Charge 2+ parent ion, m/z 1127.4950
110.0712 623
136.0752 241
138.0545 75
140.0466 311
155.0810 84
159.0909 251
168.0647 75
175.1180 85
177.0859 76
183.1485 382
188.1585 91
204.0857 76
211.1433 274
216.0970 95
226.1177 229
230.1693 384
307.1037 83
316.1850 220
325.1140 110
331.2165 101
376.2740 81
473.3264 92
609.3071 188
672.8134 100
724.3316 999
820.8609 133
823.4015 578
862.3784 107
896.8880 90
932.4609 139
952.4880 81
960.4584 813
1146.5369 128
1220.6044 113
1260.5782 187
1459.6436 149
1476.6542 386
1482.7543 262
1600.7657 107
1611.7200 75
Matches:
#1 (tmt)-TYDDVHWNTDYTSSYTG	99%
PTMs: a TMT 6/10/11-plex tag on the N-terminus; Formula: C97[13C]4H137N22[15N]O36; Calculated mass: 2252.9701 Da; Precursor mass error: +2.4 ppm; Share of listed intensity explained: 61%; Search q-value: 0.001; Species: Nematostella vectensis; Order not fixed by the main ion series: Y2-D3, T9-D10, Y11-Y15, T16-G17
What each peak is: 177.0859 -> y2+, 331.2165 -> b1+, 609.3071 -> b3+, 724.3316 -> b4+, 823.4015 -> b5+, 960.4584 -> b6+, 1146.5369 -> b7+, 1260.5782 -> b8+, 1476.6542 -> b10+, 862.3784 -> b12-NH3++, 932.4609 -> a6+, 216.0970 -> internal NT, 110.0712 -> H immonium, 136.0752 -> Y immonium, 159.0909 -> W immonium, 230.1693 -> cleaved tag

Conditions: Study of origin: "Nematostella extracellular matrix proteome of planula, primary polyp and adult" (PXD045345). Sample origin: Nematostella vectensis. Recorded for this sample: material: decellularized mesoglea (extracellular matrix). The peptides result from digestion with trypsin. The instrument in this experiment was Q Exactive.